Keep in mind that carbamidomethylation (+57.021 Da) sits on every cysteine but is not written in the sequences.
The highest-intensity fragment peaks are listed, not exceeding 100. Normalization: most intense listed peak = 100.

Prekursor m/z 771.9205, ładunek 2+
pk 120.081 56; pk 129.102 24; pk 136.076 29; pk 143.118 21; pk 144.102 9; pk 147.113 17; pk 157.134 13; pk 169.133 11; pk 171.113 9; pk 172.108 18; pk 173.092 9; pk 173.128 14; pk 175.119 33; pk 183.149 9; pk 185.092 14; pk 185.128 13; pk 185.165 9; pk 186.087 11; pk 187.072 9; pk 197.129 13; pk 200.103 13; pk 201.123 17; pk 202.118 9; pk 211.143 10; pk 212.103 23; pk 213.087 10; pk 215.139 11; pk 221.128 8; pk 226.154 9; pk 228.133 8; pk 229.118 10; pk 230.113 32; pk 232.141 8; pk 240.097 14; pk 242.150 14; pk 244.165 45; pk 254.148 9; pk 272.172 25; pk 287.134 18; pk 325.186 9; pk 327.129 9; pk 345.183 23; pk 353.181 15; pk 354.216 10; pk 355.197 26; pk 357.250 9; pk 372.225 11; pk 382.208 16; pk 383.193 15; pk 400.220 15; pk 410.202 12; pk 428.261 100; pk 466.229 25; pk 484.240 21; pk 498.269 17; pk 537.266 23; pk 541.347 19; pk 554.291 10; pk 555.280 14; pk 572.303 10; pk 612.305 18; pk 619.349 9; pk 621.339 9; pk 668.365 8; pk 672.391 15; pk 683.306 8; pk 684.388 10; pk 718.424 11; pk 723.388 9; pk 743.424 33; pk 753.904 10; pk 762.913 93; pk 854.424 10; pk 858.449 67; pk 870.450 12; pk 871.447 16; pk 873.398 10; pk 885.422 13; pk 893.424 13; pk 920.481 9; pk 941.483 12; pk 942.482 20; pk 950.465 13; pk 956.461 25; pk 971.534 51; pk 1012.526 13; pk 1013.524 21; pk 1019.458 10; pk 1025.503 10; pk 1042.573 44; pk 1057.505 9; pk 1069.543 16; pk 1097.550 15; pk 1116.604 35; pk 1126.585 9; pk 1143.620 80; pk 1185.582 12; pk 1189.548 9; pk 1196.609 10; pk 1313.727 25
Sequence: QTGITAIDAMIPVGR
Est. probability: 0.99
PTMs: none
Formula: C66H115N19O21S
Calculated mass: 1541.8236 Da
Bond coverage: 12 of 14
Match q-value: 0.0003
Observed mass: 1541.826 Da
Explained peaks: int. GI-28 143.118 | int. AI-28 157.134 | int. PV-28 169.133 | int. GI 171.113 | int. TA 173.092 | y1 175.119 | int. IP-28 183.149 | int. AI 185.128 | int. DA 187.072 | int. PV 197.129 | int. ID-28 201.123 | a2 202.118 | int. IP 211.143 | b2-18 212.103 | b2-17 213.087 | int. IT 215.139 | int. ID 229.118 | b2 230.113 | y2 232.141 | int. PVG 254.148 | b3 287.134 | a4 372.225 | b4-18 382.208 | b4-17 383.193 | b4 400.220 | y4 428.261 | b5-17 484.240 | y5 541.347 | b6-18 554.291 | b6-17 555.280 | b6 572.303 | b7-17 668.365 | y6 672.391 | y7 743.424 | p-18(2+) 762.913 | b9-17 854.424 | y8 858.449 | b9 871.447 | y9 971.534 | y10 1042.573 | y11-17 1126.585 | y11 1143.620 | y13 1313.727

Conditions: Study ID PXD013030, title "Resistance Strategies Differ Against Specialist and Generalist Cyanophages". Conditions of this sample: organism: Synechococcus; treatment: cyanophage infection. Proteins were cut into peptides with trypsin. Instrument: Q Exactive (fragmentation by HCD).